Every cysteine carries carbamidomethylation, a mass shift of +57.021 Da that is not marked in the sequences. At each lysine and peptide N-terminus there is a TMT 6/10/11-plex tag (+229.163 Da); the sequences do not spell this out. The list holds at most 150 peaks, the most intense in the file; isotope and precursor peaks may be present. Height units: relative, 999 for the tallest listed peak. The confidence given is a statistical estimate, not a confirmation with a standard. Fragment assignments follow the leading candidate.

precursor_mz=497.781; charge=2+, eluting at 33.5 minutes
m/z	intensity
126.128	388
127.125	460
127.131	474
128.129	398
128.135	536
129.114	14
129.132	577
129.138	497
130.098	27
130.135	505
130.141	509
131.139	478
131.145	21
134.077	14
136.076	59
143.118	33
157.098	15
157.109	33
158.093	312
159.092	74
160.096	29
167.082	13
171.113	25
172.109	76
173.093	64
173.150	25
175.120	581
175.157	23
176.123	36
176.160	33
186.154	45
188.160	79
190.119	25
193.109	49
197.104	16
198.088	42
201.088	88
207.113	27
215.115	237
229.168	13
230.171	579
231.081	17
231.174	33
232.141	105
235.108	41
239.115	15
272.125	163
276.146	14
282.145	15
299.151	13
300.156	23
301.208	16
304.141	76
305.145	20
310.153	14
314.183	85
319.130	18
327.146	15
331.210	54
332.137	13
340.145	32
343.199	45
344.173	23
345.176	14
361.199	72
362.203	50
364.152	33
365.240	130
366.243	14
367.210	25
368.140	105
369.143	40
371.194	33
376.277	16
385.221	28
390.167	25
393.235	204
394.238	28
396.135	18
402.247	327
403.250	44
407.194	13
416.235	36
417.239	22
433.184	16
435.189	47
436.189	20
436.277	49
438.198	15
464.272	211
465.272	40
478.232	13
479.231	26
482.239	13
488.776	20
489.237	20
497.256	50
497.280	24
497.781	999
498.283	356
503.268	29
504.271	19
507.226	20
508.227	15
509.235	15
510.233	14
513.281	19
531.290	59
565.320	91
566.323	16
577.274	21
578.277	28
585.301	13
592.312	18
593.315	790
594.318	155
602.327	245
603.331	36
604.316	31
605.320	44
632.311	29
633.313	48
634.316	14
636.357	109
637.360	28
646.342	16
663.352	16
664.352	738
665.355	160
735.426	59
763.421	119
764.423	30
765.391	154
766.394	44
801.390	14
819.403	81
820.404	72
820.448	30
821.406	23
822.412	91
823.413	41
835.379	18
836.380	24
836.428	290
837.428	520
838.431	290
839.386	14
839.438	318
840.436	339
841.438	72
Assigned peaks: y1 +R = 175.120; y2 +G = 232.141; y3 +V = 331.210; y4 +A = 402.247; y5 +E = 531.290; y6 +A = 602.327; b1 +Y = 393.235; b2 +A = 464.272; b3 +E = 593.315; b4 +A = 664.352; b5 +V = 763.421; b6 +G = 820.448; y1-H2O = 157.109; y1-NH3 = 158.093; y2-NH3 = 215.115; y3-NH3 = 314.183; y4-NH3 = 385.221; y5-H2O = 513.281; y6-NH3 = 585.301; b4-H2O = 646.342; a1 = 365.240; a2 = 436.277; a3 = 565.320; a4 = 636.357; a5 = 735.426; precursor-H2O 2+ = 488.776; precursor 2+ = 497.781; internal-AV-CO = 143.118; internal-VG = 157.098; internal-AV = 171.113; internal-AE-CO = 173.093; internal-AE = 201.088; internal-AEA = 272.125; internal-EAV-H2O = 282.145; internal-EAV = 300.156; internal-AEAV = 371.194; imm. R = 129.114; imm. Y = 136.076; tag ion = 230.171; tag reporter = 126.128; tag reporter = 127.125; tag reporter = 127.131; tag reporter = 128.129; tag reporter = 128.135; tag reporter = 129.132; tag reporter = 129.138; tag reporter = 130.135; tag reporter = 130.141; tag reporter = 131.139; tag reporter = 131.145; y1 iso1 = 176.123; tag ion iso1 = 231.174; a1 iso1 = 366.243; b1 iso1 = 394.238; y4 iso1 = 403.250; b2 iso1 = 465.272; precursor 2+ iso1 = 498.283; a3 iso1 = 566.323; b3 iso1 = 594.318; y6 iso1 = 603.331; a4 iso1 = 637.360; b4 iso1 = 665.355; b5 iso1 = 764.423
Call: YAEAVGR
Confidence in the match: 99%
Other possibilities: n/a
Modifications: only the fixed ones
Chemical formula: C41[13C]4H72N11[15N]O13
Calculated monoisotopic mass: 993.5446 Da
Intensity explained: 74%
Backbone bonds with an ion: 6 of 6
Precursor neutral mass: 993.547 Da

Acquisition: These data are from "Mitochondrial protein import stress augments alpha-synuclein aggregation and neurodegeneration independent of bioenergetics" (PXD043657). The origin of the sample is Mus musculus. Digestion enzyme: trypsin. These spectra were measured on Orbitrap Fusion Lumos.